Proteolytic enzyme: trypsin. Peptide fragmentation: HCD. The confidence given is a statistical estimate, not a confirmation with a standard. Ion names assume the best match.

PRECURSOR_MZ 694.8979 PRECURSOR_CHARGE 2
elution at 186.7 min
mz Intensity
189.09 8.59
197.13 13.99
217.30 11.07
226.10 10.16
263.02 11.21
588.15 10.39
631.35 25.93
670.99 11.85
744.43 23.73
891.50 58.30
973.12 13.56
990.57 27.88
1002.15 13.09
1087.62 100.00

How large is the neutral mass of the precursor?
The value is 1387.781 Da, the product of (m/z − 1.00728) and 2.

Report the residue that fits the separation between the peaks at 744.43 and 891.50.
The step is 147.07; phenylalanine (F) has residue mass 147.07 and matches it.

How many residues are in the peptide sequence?
13 residues.

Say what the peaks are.
631.35: y6, 744.43: y7 +L, 891.50: y8 +F, 990.57: y9 +V, 1087.62: y10 +P, 189.09: b2 +ST, 197.13: internal PV

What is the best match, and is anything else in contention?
{"STLPVFLNALTGR": 0.99}

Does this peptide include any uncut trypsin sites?
None present.

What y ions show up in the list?
y6, y7, y8, y9 and y10.

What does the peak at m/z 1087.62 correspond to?
The ion at m/z 1087.62 is y10, corresponding to the last 10 residues (PVFLNALTGR), charge 1+.